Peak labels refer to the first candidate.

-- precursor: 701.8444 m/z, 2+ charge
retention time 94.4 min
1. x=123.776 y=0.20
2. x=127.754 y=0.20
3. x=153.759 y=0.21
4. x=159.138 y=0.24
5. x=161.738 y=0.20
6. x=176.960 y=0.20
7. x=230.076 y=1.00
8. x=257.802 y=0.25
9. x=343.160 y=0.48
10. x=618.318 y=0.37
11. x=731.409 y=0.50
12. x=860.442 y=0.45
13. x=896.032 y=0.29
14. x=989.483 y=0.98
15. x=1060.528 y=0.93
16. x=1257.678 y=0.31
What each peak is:
m/z 230.076: b2
m/z 343.160: b3
m/z 618.318: y6
m/z 731.409: y7
m/z 860.442: y8
m/z 989.483: y9
m/z 1060.528: y10
Proposed peptide: DNLAEELESVAGR 0.99
Mass error: +0.5 ppm; Matched intensity: 69%; Taxon: Mus musculus; Precursor neutral mass: 1401.674 Da

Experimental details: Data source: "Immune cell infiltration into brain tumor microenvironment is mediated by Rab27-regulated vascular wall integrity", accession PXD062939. Sampled organism(s): Mus musculus. Sample conditions: genotype: Rab27a/b double heterozygous; time: 3 months of age. The enzyme used for digestion was trypsin. What were the spectra measured on? Orbitrap Fusion.